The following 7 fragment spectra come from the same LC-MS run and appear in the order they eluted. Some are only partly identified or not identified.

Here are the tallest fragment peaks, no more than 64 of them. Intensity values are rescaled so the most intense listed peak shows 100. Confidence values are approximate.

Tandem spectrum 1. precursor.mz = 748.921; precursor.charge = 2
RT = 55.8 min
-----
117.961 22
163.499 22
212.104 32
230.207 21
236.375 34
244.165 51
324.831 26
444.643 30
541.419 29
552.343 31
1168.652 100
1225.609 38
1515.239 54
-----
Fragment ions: 212.104 = b3-H2O; 244.165 = y2; 1168.652 = y10
Peptide: GTAVSLEEKPLQPK, tentative
Neutral mass: 1495.827 Da

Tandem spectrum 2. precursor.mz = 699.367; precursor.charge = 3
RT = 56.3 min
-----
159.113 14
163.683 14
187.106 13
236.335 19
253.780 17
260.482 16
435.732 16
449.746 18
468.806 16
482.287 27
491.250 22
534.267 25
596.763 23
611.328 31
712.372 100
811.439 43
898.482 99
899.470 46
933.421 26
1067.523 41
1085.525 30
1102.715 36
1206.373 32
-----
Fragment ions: 435.732 = b8++; 449.746 = y8++; 482.287 = y4; 491.250 = b9-NH3++; 534.267 = b10-H2O++; 611.328 = y5; 712.372 = y6; 811.439 = y7; 898.482 = y8; 1067.523 = b10-H2O; 1085.525 = b10
Peptide: VNDLRGQSQSISVTEVHAR, good
PTMs: none
Matched intensity: 62%
Backbone bonds with an ion: 7 of 18
Neutral mass: 2095.079 Da

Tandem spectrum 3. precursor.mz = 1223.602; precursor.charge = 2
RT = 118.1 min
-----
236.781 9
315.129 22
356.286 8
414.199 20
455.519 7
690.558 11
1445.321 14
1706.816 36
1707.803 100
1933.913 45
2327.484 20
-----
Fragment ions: 315.129 = b3; 414.199 = b4; 1706.816 = y15; 1933.913 = y17
Peptide: GEQVVNIGSQDMNDEVWLTLAK, tentative
Neutral mass: 2445.189 Da

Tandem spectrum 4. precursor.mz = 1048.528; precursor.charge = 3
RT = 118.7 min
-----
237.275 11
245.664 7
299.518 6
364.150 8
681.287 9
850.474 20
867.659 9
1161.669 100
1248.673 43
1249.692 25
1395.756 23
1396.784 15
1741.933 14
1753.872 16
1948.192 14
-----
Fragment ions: 364.150 = b3; 850.474 = y8; 1161.669 = y11; 1248.673 = y12; 1395.756 = y13; 1741.933 = y17
Peptide: FTDAQGNQQEGIITSGTFSPTLGYSIALAR, tentative
Neutral mass: 3142.562 Da

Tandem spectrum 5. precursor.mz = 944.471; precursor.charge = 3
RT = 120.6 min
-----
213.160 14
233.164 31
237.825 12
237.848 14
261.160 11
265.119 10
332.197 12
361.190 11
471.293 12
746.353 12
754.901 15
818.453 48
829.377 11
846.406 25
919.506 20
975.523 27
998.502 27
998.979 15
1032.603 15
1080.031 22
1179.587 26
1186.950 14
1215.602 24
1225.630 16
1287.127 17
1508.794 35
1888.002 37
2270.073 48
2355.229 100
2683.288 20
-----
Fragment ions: 233.164 = a2; 261.160 = b2; 332.197 = b3; 754.901 = y13++; 975.523 = y9; 998.502 = y18++; 1080.031 = y19++; 1179.587 = y21++; 1225.630 = y11; 1508.794 = y13; 2270.073 = y20-NH3
Peptide: FIAAAAQYTDGVDPWHILETGGTEIR, good
PTMs: none
Matched intensity: 39%
Backbone bonds with an ion: 8 of 25
Neutral mass: 2830.391 Da

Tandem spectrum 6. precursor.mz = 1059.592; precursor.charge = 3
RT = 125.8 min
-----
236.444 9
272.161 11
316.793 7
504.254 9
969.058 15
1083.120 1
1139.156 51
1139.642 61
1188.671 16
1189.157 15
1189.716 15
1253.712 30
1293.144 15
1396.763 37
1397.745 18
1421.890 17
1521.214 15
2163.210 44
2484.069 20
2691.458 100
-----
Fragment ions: 272.161 = b3; 1139.156 = y21++; 1188.671 = y22++; 1396.763 = y26++; 2691.458 = y25
Peptide: TLGLTGEEVIDIADLQNLRPGATIPVTLTR, tentative
Neutral mass: 3175.754 Da

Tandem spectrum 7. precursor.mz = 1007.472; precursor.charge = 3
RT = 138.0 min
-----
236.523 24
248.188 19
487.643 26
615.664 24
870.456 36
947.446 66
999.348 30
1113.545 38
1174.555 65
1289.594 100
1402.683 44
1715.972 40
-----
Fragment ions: 870.456 = b8; 947.446 = y8; 1113.545 = b10; 1174.555 = y10; 1289.594 = y11; 1402.683 = y12
Peptide: EAEVKELAGWMC(cam)DVLDNINDEATIER, tentative
Neutral mass: 3019.394 Da

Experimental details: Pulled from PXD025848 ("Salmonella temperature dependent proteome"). Species sampled: Salmonella enterica subsp. enterica serovar Typhimurium str. 14028S. The sample: strain: 14028s (NCTC 12023); genotype: wild type; material: whole cell lysate; treatment: growth temperature 20 °C; medium: LB medium. Digestion: trypsin. For these measurements the instrument was Q Exactive.